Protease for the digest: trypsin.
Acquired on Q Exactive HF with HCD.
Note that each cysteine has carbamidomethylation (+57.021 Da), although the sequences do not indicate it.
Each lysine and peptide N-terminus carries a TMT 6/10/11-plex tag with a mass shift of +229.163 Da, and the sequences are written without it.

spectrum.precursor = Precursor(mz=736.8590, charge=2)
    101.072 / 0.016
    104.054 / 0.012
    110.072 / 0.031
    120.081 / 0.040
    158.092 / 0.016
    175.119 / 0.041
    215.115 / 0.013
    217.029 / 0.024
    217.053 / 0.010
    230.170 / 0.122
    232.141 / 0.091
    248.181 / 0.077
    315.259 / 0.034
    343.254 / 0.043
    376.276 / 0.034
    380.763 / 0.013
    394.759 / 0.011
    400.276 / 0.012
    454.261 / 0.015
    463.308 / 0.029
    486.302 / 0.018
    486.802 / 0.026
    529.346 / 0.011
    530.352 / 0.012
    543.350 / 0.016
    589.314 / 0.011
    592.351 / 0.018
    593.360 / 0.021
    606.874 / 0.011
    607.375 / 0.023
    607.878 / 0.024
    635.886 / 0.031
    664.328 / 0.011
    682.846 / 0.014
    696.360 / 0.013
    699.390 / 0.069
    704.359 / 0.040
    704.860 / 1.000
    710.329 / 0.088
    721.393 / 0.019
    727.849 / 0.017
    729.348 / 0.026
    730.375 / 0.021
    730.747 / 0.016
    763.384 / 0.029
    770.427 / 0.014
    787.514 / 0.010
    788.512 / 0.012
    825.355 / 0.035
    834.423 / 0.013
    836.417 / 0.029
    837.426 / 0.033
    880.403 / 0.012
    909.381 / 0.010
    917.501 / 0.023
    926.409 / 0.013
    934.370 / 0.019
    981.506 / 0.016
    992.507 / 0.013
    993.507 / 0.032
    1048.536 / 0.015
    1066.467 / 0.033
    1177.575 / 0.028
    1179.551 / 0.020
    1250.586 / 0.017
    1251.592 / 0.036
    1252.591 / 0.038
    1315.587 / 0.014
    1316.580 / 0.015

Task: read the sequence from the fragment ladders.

Neutral mass 1471.703 Da (precursor m/z 736.8590, 2+).

y ladder from the C-terminus, baseline water + proton = 19.018:
y1 175.119: +156.101 = R
y2 232.141: +57.022 = G
y 710.329: +478.188 = an unresolved gap
y 825.355: +115.026 = D
y 926.409: +101.054 = T
Delta (MH+ - last y): 546.30 = a gap that fits M + W, after taking off the terminal +229.16 (order open)

b series, read from the N-terminus, starting from a proton (1.007):
b1 343.254: +342.247 = L/I with the terminal +229.16
b2 400.276: +57.022 = G
b 763.384: +363.108 = an unresolved gap
b 834.423: +71.039 = A

Between the cleavages of b 400.276 and y 926.409, by the precursor mass: 147.03 = M(+15.99)
Between the cleavages of b 834.423 and y 232.141, by the precursor mass: 407.15 = an unresolved gap

Reading, N- to C-terminus: LGM[Oxidation]TDA<407.15>GR (unresolved stretches are given as masses). Mass does not tell L from I, so L stands for either.

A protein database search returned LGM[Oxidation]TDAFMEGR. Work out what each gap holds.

FME accounts for the 407.15 gap (calc. 407.151).
Total: 1471.700 Da calculated, 1471.703 Da from the precursor.

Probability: 99%
Fragment assignments:
m/z 104.054: immonium M
m/z 120.081: immonium F
m/z 158.092: y1-NH3+
m/z 175.119: y1+
m/z 215.115: y2-NH3+
m/z 230.170: whole tag
m/z 232.141: y2+
m/z 315.259: a1+
m/z 343.254: b1+
m/z 400.276: b2+
m/z 699.390: b5-CH4SO+
m/z 704.860: prec-CH4SO++
m/z 710.329: y6+
m/z 727.849: prec-H2O++
m/z 763.384: b5+
m/z 770.427: b6-CH4SO+
m/z 825.355: y7+
m/z 834.423: b6+
m/z 909.381: y8-NH3+
m/z 926.409: y8+
m/z 1048.536: b8-CH4SO+
m/z 1066.467: y10-CH4SO+
m/z 1177.575: b9-CH4SO+